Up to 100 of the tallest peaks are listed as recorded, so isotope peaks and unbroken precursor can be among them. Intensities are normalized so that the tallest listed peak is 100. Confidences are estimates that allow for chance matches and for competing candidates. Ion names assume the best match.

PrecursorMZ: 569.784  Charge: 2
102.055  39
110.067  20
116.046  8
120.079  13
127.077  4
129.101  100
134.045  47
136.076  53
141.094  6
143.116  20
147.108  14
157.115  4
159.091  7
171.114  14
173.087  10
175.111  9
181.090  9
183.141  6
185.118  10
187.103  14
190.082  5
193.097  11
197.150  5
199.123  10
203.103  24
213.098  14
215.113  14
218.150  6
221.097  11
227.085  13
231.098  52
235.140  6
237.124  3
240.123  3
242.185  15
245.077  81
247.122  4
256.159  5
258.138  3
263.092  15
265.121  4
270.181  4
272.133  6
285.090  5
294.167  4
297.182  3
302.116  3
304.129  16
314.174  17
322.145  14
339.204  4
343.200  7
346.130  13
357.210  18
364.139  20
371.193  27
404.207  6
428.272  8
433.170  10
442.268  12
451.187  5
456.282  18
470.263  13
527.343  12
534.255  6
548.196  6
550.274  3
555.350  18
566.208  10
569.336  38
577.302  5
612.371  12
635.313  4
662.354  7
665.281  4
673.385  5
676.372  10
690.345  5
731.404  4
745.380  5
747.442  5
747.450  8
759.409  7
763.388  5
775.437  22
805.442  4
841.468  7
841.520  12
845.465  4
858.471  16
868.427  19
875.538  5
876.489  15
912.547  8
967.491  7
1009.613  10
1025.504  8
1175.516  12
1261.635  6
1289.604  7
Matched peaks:
Imm-E: 102.055
y1: 134.045
Imm-Y: 136.076
b2: 242.185
y2-H2O: 245.077
y2: 263.092
internal DVV: 314.174
b3-H2O: 339.204
internal KDV: 343.200
y3-H2O: 346.130
b3: 357.210
y3: 364.139
internal DVVG: 371.193
internal KDVV: 442.268
b4: 456.282
b5: 555.350
y5-H2O: 566.208
b6: 612.371
y6-H2O: 665.281
a7: 747.442
b7: 775.437
b8-H2O: 858.471
b8: 876.489
Matches:
  LKDVVGYTED (0.99)
Modifications: none
Monoisotopic mass: 1137.5554 Da
Backbone bonds with an ion: 8 of 9
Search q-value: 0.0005
Observed mass: 1137.553 Da
Cleavage: one end was not made by the enzyme
Order not fixed by the main ion series: L1-K2

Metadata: The sample was digested using trypsin.